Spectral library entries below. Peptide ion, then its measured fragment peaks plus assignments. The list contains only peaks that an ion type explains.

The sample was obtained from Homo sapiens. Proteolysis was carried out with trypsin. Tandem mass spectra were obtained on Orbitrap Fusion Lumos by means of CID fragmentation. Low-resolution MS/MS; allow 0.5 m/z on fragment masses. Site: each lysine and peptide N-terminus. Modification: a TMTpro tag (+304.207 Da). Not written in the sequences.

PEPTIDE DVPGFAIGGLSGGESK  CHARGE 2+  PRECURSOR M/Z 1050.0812
420.29 100 b1+
451.31 41 y1+
519.37 99 b2+
538.40 35 y2+
820.57 36 b5+
868.41 48 y6+
891.49 40 b6+
1004.68 63 b7+
1038.72 92 y8+
1039.79 36 y8+ isotope
1095.63 94 y9+
1562.81 51 y14-H2O+
1580.83 66 y14+
Reliability: almost certain, 99%

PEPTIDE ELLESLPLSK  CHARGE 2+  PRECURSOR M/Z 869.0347
434.35 13 b1+
451.37 54 y1+
538.35 16 y2+
660.48 15 b3+
748.56 100 y4+
749.50 13 y4+ isotope
789.50 28 b4+
860.18 50 precursor-H2O++
948.55 29 y6+
971.58 39 b6-H2O+
972.57 17 b6-H2O+ isotope
989.65 40 b6+
1077.72 29 y7+
1286.82 18 b9+
Reliability: almost certain, 99%